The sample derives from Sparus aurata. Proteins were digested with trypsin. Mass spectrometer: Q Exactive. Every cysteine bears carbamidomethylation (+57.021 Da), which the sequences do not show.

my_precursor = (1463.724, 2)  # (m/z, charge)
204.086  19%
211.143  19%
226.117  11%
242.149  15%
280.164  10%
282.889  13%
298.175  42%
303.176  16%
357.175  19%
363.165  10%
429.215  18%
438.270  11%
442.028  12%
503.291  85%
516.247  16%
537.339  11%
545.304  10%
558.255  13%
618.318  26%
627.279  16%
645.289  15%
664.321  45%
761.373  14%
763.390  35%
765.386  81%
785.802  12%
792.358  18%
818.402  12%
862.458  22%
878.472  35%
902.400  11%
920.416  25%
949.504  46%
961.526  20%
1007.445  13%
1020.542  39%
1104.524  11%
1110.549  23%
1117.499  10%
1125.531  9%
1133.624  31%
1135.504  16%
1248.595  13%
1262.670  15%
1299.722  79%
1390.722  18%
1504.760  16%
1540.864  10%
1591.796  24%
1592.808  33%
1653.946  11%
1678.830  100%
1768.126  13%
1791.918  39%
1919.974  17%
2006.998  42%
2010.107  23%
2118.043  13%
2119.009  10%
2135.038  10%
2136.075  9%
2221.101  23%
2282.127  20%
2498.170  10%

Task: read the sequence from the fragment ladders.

For precursor m/z 1463.724 and charge 2+: neutral mass 2925.433 Da.

From a start of water plus a proton (19.018), the y ions read from the C-terminal end:
y2 303.176: +284.158 = tentatively Q + R, order unknown
y4 503.291: +200.115 = tentatively L/I + S, or T + V, order unknown
y5 618.318: +115.027 = D
y6 765.386: +147.068 = F
y7 878.472: +113.086 = L/I
y8 949.504: +71.032 = A
y9 1020.542: +71.038 = A
y10 1133.624: +113.082 = L/I
y11 1262.670: +129.046 = E
y12 1390.722: +128.052 = Q
y13 1504.760: +114.038 = N
y14 1591.796: +87.036 = S
y15 1678.830: +87.034 = S
y16 1791.918: +113.088 = L/I
y17 1919.974: +128.056 = Q
y18 2006.998: +87.024 = S
y19 2135.038: +128.040 = Q
Remaining mass between the last y ion and MH+: 791.40 = an unassigned stretch

b ions: N-terminus first, starting mass one proton (1.007):
b? 298.175: +297.168 = an unassigned stretch
b? 429.215: +131.040 = M
b? 516.247: +87.032 = S
b? 645.289: +129.042 = E
b? 792.358: +147.069 = F
b? 920.416: +128.058 = Q
b? 1007.445: +87.029 = S
b? 1135.504: +128.059 = Q
b? 1248.595: +113.091 = L/I

The steps fix <297.168>MSEFQSQLSSNQELAALFD<200.115><284.158>, where a mass stands for residues that they leave open. Any L could be I.

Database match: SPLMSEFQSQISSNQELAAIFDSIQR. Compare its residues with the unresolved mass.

297.168 Da is SPL, whose residues add up to 297.169.
200.115 Da is SI, whose residues add up to 200.116.
284.158 Da is QR, whose residues add up to 284.160.
The peptide's calculated mass is 2925.418 Da.

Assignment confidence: 90%
Marked peaks:
- 211.143: internal PL
- 242.149: internal QI
- 280.164: b3-H2O
- 298.175: b3
- 303.176: y2
- 363.165: internal FQS
- 429.215: b4
- 503.291: y4
- 516.247: b5
- 558.255: internal PLMSE
- 618.318: y5
- 627.279: b6-H2O
- 645.289: b6
- 765.386: y6
- 792.358: b7
- 878.472: y7
- 902.400: b8-H2O
- 920.416: b8
- 949.504: y8
- 1007.445: b9
- 1020.542: y9
- 1117.499: b10-H2O
- 1133.624: y10
- 1135.504: b10
- 1248.595: b11
- 1262.670: y11
- 1390.722: y12
- 1504.760: y13
- 1591.796: y14
- 1592.808: y14 M+1
- 1678.830: y15
- 1791.918: y16
- 1919.974: y17
- 2006.998: y18
- 2118.043: y19-NH3
- 2135.038: y19
- 2282.127: y20